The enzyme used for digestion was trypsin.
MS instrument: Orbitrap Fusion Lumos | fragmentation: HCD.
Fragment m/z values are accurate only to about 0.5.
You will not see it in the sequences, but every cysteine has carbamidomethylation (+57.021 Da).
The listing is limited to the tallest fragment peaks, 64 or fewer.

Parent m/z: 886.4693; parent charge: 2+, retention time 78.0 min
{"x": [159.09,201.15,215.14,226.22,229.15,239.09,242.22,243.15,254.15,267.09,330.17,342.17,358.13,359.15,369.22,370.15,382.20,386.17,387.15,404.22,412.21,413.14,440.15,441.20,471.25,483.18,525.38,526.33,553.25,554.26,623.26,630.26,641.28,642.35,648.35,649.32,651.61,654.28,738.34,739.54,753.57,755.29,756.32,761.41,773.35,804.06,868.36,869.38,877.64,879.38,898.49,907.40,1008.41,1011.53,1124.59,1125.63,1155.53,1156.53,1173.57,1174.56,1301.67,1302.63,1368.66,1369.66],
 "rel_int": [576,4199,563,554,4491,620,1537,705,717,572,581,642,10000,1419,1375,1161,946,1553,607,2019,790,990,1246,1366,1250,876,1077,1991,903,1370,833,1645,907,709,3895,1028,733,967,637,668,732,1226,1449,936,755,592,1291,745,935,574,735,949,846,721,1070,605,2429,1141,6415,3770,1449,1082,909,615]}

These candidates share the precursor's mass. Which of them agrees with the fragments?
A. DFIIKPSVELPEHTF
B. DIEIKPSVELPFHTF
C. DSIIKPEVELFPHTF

DIEIKPSVELPFHTF (B).

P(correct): 0.99
Peak identities: 267.09: y_2+, 404.22: y_3+, 648.35: y_5+, 761.41: y_6+, 1173.57: y_10+, 1301.67: y_11+, 651.61: y_11++, 229.15: b_2+, 358.13: b_3+, 471.25: b_4+, 1011.53: b_9+, 1124.59: b_10+, 1368.66: b_12+, 753.57: b_13++, 804.06: b_14++, 386.17: y_3-H2O+, 630.26: y_5-H2O+, 1155.53: y_10-H2O+, 201.15: a_2+, 330.17: a_3+, 877.64: precursor-H2O++, 359.15: b_3+ isotope, 649.32: y_5+ isotope, 1125.63: b_10+ isotope, 1156.53: y_10-H2O+ isotope, 1174.56: y_10+ isotope, 1302.63: y_11+ isotope, 1369.66: b_12+ isotope